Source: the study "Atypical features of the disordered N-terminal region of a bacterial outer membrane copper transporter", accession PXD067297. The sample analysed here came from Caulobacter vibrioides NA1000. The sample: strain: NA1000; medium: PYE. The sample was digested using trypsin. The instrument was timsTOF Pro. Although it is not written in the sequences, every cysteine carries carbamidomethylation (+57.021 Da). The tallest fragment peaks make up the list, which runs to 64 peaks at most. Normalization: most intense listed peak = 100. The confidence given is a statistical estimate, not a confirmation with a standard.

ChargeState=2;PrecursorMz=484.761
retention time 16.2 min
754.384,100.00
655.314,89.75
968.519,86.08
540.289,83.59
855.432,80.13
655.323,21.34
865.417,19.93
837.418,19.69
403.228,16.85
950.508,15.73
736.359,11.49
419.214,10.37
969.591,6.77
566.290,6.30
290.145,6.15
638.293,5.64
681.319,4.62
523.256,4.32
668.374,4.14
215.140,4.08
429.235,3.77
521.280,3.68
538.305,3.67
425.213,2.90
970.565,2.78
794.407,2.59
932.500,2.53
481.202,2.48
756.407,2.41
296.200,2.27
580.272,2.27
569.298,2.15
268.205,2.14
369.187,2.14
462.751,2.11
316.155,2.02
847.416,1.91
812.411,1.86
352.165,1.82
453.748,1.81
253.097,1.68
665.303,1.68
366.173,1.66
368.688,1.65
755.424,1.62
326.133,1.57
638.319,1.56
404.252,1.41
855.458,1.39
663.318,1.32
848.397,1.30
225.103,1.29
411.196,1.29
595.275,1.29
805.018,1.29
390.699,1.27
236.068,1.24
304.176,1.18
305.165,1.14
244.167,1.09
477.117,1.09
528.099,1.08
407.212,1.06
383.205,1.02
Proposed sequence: LTVDHLDR
Conf.: 0.99
PTMs: none; Chemical formula: C41H69N13O14; Monoisotopic mass: 967.5087 Da; Share of listed intensity explained: 78%; Cleavages seen: 7 of 7; From protein: TonB-dependent outer membrane channel HutA (hutA, A0A0H3CA06); Order not shown by the fragments: none
What each peak is: 215.140 (b2+), 290.145 (y2+), 296.200 (b3-H2O+), 352.165 (int(VDH)), 368.688 (y6-H2O++), 369.187 (y6-NH3++), 403.228 (y3+), 419.214 (y7-H2O++), 429.235 (b4+), 481.202 (int(DHLD)), 523.256 (y4-NH3+), 540.289 (y4+), 566.290 (b5+), 638.293 (y5-NH3+), 655.314 (y5+), 754.384 (y6+), 794.407 (b7+), 837.418 (y7-H2O+), 855.432 (y7+), 968.519 (parent+)